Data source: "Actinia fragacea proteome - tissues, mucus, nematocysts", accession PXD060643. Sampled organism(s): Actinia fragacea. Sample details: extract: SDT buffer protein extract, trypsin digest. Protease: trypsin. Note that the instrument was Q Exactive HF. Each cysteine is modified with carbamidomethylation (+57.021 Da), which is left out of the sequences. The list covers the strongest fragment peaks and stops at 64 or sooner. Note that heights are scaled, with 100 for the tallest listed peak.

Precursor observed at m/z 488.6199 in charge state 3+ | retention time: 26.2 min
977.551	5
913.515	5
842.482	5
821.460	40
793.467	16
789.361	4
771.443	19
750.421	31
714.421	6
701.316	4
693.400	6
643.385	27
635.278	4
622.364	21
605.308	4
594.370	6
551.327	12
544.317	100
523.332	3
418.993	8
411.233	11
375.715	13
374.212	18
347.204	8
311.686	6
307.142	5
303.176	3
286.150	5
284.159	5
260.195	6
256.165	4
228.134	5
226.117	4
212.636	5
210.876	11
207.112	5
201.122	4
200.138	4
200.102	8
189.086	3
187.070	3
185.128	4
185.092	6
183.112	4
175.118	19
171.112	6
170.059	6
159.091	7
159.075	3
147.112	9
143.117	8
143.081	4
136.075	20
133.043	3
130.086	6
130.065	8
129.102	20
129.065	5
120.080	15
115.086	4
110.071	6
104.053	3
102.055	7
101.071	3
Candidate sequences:
  TRPPVAAGAVGLAQR - 0.99
Chemical formula: C63H110N22O18
Calculated monoisotopic mass: 1462.8368 Da
Error: +0.7 ppm
Intensity explained: 68%
Measured neutral mass: 1462.838 Da
Residues the ladder does not order: T1-V5
What each peak is: y1+ = 175.118; y2+ = 303.176; y3+ = 374.212; y5+ = 544.317; y6+ = 643.385; y7+ = 714.421; y8+ = 771.443; y9+ = 842.482; y10+ = 913.515; b5+ = 551.327; b6+ = 622.364; b6++ = 311.686; b7+ = 693.400; b7++ = 347.204; b8+ = 750.421; b8++ = 375.715; b9+ = 821.460; b9++ = 411.233; b11+ = 977.551; y2-NH3+ = 286.150; a5+ = 523.332; a6+ = 594.370; a9+ = 793.467; int. AA-CO = 115.086; int. AG = 129.065; int. AA = 143.081; int. VA-CO = 143.117; int. VA = 171.112; int. LA = 185.128; int. AQ = 200.102; int. GAV = 228.134; Q immonium = 101.071